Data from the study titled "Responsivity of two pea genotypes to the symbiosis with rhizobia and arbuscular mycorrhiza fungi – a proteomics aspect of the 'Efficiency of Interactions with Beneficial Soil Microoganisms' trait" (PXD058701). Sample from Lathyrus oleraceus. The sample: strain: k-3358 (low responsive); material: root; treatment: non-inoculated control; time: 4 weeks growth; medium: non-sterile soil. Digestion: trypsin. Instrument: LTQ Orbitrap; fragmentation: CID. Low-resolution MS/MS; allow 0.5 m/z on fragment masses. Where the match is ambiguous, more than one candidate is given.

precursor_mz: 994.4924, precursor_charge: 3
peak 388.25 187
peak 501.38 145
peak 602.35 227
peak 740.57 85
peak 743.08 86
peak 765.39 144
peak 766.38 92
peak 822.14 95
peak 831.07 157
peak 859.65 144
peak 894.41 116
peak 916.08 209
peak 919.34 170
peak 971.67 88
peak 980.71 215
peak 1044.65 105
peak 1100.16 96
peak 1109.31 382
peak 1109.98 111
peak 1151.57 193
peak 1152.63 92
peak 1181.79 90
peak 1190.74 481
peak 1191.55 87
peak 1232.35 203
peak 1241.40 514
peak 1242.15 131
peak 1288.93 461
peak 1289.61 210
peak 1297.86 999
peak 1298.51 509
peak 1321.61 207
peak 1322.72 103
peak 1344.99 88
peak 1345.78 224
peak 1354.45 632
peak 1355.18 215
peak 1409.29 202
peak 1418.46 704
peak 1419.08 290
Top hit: VFSHPDVVAEETWYGIEQEYTLLQK
Estimated confidence: secure, 99%
Modifications: none; Explained intensity: 75%; Bond coverage: 12 of 24; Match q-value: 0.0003; Measured neutral mass: 2980.455 Da; Order not shown by the fragments: V1-W13
Identified fragments:
388.25 y3
501.38 y4
602.35 y5
765.39 y6
894.41 y7
1151.57 y9
1321.61 y11
743.08 y12²⁺
831.07 b14²⁺
859.65 b15²⁺
916.08 b16²⁺
980.71 b17²⁺
1044.65 b18²⁺
1109.31 b19²⁺
1190.74 b20²⁺
1241.40 b21²⁺
1297.86 b22²⁺
1354.45 b23²⁺
1418.46 b24²⁺
740.57 b13-H2O²⁺
822.14 b14-H2O²⁺
971.67 b17-H2O²⁺
1100.16 b19-H2O²⁺
1409.29 b24-H2O²⁺
1288.93 b22-H2O²⁺ or b22-NH3²⁺
766.38 y6 M+1
1152.63 y9 M+1
1322.72 y11 M+1